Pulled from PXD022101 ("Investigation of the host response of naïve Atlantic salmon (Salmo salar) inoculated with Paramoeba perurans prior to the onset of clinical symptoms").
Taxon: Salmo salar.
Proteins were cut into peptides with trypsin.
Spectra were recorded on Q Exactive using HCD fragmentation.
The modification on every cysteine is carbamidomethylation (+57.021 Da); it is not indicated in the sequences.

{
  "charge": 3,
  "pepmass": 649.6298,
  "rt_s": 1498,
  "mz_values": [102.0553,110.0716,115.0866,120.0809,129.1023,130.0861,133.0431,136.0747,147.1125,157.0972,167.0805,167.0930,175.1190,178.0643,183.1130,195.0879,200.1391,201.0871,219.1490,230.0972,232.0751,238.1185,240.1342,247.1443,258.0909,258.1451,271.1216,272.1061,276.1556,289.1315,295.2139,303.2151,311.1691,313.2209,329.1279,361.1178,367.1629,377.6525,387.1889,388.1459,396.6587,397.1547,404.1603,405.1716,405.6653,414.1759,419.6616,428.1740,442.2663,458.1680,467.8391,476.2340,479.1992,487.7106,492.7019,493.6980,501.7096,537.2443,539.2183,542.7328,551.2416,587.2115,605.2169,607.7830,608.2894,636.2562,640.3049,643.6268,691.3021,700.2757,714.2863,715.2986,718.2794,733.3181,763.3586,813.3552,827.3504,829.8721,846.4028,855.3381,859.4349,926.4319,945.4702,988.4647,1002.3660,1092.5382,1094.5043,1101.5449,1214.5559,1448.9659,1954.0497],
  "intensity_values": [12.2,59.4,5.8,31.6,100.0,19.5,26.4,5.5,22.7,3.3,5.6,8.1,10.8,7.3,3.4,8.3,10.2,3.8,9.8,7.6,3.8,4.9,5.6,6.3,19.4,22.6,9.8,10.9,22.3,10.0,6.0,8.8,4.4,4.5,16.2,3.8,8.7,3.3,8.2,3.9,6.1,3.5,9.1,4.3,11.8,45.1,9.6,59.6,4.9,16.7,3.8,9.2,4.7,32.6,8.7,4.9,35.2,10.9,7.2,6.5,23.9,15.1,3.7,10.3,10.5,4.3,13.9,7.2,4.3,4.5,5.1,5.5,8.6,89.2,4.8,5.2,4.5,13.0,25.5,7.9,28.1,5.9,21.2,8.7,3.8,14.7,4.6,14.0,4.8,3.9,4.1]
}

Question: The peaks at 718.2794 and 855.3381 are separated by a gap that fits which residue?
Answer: The two peaks differ by 137.0587; this matches histidine (H), residue mass 137.0589.

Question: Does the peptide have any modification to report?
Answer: No.

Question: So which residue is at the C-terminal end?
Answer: Lysine, symbol K.

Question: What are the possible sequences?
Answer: CKDEQGHFVLPCAEEK
Conf.: confident

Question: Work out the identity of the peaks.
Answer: 102.0553 immonium E | 110.0716 immonium H | 120.0809 immonium F | 129.1023 y1-H2O | 130.0861 y1-NH3 | 133.0431 a1 | 147.1125 y1 | 167.0930 internal GH-CO | 195.0879 internal GH | 201.0871 internal AE | 219.1490 internal FV-CO | 230.0972 internal PC-CO | 232.0751 internal CA | 247.1443 internal FV | 258.0909 internal PC | 258.1451 y2-H2O | 271.1216 b2-H2O | 272.1061 b2-NH3 | 276.1556 y2 | 289.1315 b2 | 329.1279 internal PCA | 361.1178 internal CAE | 367.1629 y6++ | 387.1889 y3-H2O | 404.1603 b3 | 419.6616 b7-NH3++ | 428.1740 b7++ | 458.1680 internal PCAE | 476.2340 y4 | 492.7019 b8-H2O++ | 501.7096 b8++ | 542.7328 b9-NH3++ | 551.2416 b9++ | 587.2115 internal PCAEE | 607.7830 b10++ | 608.2894 b10++ M+1 | 636.2562 y5 | 643.6268 prec-H2O+++ | 700.2757 b6-H2O | 715.2986 y6-H2O | 718.2794 b6 | 733.3181 y6 | 763.3586 y13-H2O++ | 827.3504 b14-H2O++ | 829.8721 y14++ | 846.4028 y7 | 855.3381 b7 | 945.4702 y8 | 1092.5382 y9 | 1214.5559 b10